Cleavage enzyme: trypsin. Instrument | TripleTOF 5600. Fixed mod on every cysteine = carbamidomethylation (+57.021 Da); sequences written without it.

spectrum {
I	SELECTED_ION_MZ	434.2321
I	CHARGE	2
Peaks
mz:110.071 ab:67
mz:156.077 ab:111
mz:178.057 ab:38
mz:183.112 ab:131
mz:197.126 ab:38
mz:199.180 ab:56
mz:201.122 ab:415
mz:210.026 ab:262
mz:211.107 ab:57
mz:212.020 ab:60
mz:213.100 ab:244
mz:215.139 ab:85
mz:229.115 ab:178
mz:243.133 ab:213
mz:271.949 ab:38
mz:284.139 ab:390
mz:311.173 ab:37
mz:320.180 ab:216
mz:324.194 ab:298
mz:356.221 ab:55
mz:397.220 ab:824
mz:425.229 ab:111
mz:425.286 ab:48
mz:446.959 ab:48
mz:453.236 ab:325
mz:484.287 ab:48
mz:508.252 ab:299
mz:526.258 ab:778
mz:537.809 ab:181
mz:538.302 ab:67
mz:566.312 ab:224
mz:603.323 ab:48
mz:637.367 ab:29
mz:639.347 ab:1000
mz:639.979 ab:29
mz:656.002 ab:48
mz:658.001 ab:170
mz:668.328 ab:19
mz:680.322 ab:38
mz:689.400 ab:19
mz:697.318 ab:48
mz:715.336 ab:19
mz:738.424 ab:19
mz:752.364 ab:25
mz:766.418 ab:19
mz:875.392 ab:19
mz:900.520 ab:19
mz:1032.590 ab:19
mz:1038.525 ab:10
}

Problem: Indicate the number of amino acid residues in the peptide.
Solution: Residues: 8.

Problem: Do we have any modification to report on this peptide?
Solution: No modifications to list.

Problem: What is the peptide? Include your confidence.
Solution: EVLELAGH
Confidence: near certain
Also possible: none

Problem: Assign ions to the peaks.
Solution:
imm(H) 110.071
y1 156.077
a2 201.122
b2-H2O 211.107
y2 213.100
int LE-CO 215.139
b2 229.115
int LE 243.133
y3 284.139
y6-H2O^2+ 311.173
y6^2+ 320.180
b3-H2O 324.194
int LEL 356.221
y4 397.220
p-H2O^2+ 425.229
b4-H2O 453.236
y5-H2O 508.252
y5 526.258
b5-H2O 566.312
b6-H2O 637.367
y6 639.347
y7 738.424

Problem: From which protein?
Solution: DJ-1/PfpI domain-containing protein (A0A8D0VPR7), residues 555 to 562 (other genes whose proteins hold it: 8).

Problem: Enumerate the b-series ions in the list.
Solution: b2.

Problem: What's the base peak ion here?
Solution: Identity of m/z 639.347: y6 - the last 6 residues (LELAGH), charge 1+.

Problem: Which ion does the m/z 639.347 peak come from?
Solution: The peak at m/z 639.347 is assigned to y6, which represents the last 6 residues (LELAGH), charge 1+.